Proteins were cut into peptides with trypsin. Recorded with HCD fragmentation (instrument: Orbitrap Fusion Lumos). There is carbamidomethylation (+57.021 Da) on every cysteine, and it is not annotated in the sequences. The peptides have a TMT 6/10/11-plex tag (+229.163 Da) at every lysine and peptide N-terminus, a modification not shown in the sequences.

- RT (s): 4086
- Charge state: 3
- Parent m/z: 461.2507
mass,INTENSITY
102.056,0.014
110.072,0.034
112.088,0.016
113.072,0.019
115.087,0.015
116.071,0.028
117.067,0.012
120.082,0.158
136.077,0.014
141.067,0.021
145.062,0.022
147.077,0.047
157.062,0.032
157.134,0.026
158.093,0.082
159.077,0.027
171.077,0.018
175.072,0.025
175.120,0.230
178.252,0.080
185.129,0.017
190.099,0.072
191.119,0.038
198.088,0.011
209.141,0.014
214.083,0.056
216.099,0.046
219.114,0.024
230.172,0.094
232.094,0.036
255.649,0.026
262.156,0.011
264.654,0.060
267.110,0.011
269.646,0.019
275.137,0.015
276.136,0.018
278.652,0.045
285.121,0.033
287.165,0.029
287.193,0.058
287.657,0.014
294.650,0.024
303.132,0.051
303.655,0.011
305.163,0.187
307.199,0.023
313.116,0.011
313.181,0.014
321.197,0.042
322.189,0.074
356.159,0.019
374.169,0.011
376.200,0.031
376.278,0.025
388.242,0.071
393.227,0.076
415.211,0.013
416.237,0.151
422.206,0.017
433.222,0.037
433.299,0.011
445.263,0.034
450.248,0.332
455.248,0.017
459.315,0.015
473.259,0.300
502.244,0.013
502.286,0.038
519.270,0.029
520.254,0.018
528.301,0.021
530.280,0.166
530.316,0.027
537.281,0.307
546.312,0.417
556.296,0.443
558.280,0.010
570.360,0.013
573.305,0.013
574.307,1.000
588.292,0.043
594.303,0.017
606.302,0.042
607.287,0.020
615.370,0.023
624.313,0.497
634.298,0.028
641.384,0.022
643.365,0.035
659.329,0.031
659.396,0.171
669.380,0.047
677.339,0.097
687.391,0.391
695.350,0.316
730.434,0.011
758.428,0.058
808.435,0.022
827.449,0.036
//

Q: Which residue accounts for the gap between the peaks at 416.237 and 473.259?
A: The interval measures 57.022 and matches glycine (G), residue mass 57.021.

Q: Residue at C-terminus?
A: Arginine, i.e. R.

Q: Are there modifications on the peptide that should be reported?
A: No modifications to list.

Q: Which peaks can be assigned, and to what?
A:
mz,ion
175.12,y(1) +R
322.19,y(2) +F
393.23,y(3) +A
450.25,y(4) +G
537.28,y(5) +S
624.31,y(6) +S
695.35,y(7) +A
808.44,y(8) +L
455.25,y(9)(2+) +T
287.19,b(1) +G
416.24,b(2) +E
473.26,b(3) +G
574.31,b(4) +T
687.39,b(5) +L
758.43,b(6) +A
158.09,y(1)-NH3
305.16,y(2)-NH3
376.20,y(3)-NH3
433.22,y(4)-NH3
519.27,y(5)-H2O
520.25,y(5)-NH3
606.30,y(6)-H2O
607.29,y(6)-NH3
303.66,y(6)-H2O(2+)
677.34,y(7)-H2O
556.30,b(4)-H2O
669.38,b(5)-H2O
827.45,b(7)-H2O
388.24,a(2)
445.26,a(3)
546.31,a(4)
659.40,a(5)
730.43,a(6)
117.07,internal SG-CO
141.07,internal GT-H2O
145.06,internal SG
147.08,internal SS-CO
157.06,internal SS-H2O
157.13,internal LA-CO
159.08,internal GT
175.07,internal SS
185.13,internal LA
191.12,internal AF-CO
198.09,internal SGA-H2O
214.08,internal SSG-H2O
216.10,internal SGA
219.11,internal AF
232.09,internal SSG
276.14,internal GAF
303.13,internal ASSG
102.06,immonium E
112.09,immonium R-NH3
120.08,immonium F
230.17,intact tag

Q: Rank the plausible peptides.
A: GEGTLASSGAFR - 99%

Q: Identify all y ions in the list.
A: y1, y2, y3, y4, y5, y6, y7, y8 and y9.

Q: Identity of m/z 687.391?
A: The peak at m/z 687.391 is assigned to b(5), which represents the first 5 residues (GEGTL), charge 1+.

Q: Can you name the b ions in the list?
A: b1, b2, b3, b4, b5 and b6.

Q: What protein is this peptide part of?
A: Phosphoenolpyruvate carboxykinase (ATP) (pckA, B8FZX0), residues 22 to 33.